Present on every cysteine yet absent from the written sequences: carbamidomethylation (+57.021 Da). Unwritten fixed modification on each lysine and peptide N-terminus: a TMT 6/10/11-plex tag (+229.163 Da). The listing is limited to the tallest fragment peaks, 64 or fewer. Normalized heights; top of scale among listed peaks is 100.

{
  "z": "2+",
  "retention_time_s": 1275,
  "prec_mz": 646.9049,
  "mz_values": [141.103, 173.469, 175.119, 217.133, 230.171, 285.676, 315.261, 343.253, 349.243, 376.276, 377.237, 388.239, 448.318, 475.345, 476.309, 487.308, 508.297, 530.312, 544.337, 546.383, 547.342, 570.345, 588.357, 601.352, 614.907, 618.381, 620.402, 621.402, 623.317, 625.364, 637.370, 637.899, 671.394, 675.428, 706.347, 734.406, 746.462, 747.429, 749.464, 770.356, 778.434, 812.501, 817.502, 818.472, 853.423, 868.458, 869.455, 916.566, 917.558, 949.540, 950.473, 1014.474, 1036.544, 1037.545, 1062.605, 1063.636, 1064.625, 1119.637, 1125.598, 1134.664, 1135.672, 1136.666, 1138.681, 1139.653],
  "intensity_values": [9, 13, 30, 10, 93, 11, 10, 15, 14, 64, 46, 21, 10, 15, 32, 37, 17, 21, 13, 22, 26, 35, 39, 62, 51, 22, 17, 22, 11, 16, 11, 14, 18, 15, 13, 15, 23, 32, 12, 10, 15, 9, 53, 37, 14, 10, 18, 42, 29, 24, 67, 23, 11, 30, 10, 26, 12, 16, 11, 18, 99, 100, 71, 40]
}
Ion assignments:
230.171 cleaved tag
349.243 a1
376.276 y1
377.237 b1
448.318 a2
475.345 y2
476.309 b2
546.383 y3
547.342 b3
618.381 b4
637.899 prec-H2O^2
675.428 y4
746.462 y5
747.429 b5
817.502 y6
818.472 b6
916.566 y7
Proposed peptide: FVAAEAVK, secure
PTMs: only the fixed ones
Calculated mass: 1291.7906 Da
Error: +3.6 ppm
Share of listed intensity explained: 32%
Cleavages seen: 7 of 7
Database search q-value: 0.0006
Protein's organism: Chlamydomonas reinhardtii
Neutral mass: 1291.795 Da
Order not shown by the fragments: none

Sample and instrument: Source species: Chlamydomonas reinhardtii. Cells grown in TAP or nitrogen-free TAP under continuous light at 25 °C; extracellular vesicles isolated from culture medium and proteins analysed by LC-MS/MS on an Orbitrap Fusion. Conditions of this sample: material: extracellular vesicles from culture medium. Protease used: trypsin. The peptide ions were fragmented by HCD; the mass spectrometer was Orbitrap Fusion.